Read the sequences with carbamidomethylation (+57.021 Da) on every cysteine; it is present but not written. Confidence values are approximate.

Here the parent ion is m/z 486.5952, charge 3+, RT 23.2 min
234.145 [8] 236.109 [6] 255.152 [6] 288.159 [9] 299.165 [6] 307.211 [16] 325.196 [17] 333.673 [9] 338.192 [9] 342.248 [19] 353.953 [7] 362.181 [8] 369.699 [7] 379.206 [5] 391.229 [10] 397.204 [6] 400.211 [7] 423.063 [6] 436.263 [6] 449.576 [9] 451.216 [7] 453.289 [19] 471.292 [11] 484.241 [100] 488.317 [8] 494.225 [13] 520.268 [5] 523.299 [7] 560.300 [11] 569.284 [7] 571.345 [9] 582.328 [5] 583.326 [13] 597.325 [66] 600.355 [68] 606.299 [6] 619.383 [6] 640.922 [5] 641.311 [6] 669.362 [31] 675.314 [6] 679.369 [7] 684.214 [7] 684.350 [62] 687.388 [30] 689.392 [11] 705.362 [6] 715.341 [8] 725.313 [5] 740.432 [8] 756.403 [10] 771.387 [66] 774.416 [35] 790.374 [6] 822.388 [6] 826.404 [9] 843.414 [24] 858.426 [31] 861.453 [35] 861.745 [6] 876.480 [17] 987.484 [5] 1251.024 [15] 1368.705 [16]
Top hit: KPVQFSSSISYSK [99%]
Modified residues: none; Theoretical neutral mass: 1456.7562 Da; Share of listed intensity explained: 62%; Precursor neutral mass: 1456.764 Da; Order taken from the database: K1-Q4, S12-K13
Ions assigned: 234.145 [y2]; 299.165 [y5++]; 307.211 [b3-H2O]; 333.673 [y6-H2O++]; 397.204 [y3]; 436.263 [b4-NH3]; 451.216 [internal-SISY]; 453.289 [b4]; 484.241 [y4]; 583.326 [b5-NH3]; 597.325 [y5]; 600.355 [b5]; 669.362 [b6-H2O]; 684.350 [y6]; 687.388 [b6]; 756.403 [b7-H2O]; 771.387 [y7]; 774.416 [b7]; 858.426 [y8]; 861.453 [b8]; 987.484 [y9-H2O]

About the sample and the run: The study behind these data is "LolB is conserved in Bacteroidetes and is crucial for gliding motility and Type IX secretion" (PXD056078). Origin (species): Flavobacterium johnsoniae. For digestion, trypsin was used. Measured on timsTOF Pro.